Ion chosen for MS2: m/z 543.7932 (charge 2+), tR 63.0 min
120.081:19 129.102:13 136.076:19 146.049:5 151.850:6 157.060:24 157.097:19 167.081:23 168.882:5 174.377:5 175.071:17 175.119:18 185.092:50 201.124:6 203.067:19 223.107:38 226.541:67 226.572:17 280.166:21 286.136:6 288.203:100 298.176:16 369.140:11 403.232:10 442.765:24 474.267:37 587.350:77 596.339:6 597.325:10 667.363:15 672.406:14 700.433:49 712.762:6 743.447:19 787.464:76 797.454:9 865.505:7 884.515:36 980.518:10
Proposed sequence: SDPSILADLR
Confidence: confident
Other candidates: none
PTMs: none
Chemical formula: C46H79N13O17
Monoisotopic mass: 1085.5717 Da
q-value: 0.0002
Observed mass: 1085.572 Da
Peak labels:
- y_2, 288.203
- y_5, 587.350
- y_7, 787.464
- internal PS, 185.092
- y_6, 700.433
- y_4, 474.267
- y_8, 884.515
- y_8++, 442.765
- internal PS-H2O, 167.081
- internal PSI-H2O, 280.166
- internal PS-CO, 157.097
- b_2, 203.067
- y_1, 175.119
- a_2, 175.071
- internal PSI, 298.176
- b_4-H2O, 369.140
- y_3, 403.232
- internal PSILAD, 597.325
- internal SI, 201.124

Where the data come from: The sample was prepared from Fomitopsis pinicola. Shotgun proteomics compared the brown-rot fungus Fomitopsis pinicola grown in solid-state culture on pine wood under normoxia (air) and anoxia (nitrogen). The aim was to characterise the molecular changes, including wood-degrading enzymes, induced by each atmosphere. Proteins were cut into peptides with trypsin. Acquisition instrument: Orbitrap Exploris 480.